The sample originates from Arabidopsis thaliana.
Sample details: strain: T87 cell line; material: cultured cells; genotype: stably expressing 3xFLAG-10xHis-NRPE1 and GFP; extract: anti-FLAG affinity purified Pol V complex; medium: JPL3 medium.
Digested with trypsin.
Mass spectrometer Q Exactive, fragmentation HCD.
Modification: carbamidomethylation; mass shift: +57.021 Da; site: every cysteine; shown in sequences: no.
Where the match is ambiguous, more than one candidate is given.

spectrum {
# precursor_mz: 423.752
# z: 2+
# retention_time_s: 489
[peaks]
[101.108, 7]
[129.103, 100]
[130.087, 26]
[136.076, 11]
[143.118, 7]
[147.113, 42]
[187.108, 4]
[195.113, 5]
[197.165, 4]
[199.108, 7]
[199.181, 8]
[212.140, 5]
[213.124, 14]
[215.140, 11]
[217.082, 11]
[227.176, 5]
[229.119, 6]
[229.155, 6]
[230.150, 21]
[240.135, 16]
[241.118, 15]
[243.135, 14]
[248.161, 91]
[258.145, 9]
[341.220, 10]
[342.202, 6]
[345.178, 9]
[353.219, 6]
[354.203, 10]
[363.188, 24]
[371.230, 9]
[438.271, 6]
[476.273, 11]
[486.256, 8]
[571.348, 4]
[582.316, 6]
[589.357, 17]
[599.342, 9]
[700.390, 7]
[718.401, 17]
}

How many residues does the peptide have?
Residues: 7.

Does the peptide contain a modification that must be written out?
No modification to report.

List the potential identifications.
KELIDTK - 99%

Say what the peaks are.
a1 (101.11) | y1-H2O (129.10) | y1-NH3 (130.09) | y1 (147.11) | int. LI-CO (199.18) | int. EL-CO (215.14) | int. DT (217.08) | int. LI (227.18) | int. ID (229.12) | a2 (230.15) | b2-H2O (240.14) | b2-NH3 (241.12) | int. EL (243.14) | y2 (248.16) | b2 (258.15) | int. LID (342.20) | y3-H2O (345.18) | b3-H2O (353.22) | b3-NH3 (354.20) | y3 (363.19) | b3 (371.23) | y4 (476.27) | y5-H2O (571.35) | b5-NH3 (582.32) | y5 (589.36) | b5 (599.34) | b6 (700.39) | y6 (718.40)

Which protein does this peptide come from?
Heat shock 70 kDa protein 10, mitochondrial (HSP70-10, Q9LDZ0), residues 579 to 585; it is shared, with other genes numbering 5.

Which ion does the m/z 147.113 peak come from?
The peak at m/z 147.113 is y1: the last residue (K), charge 1+.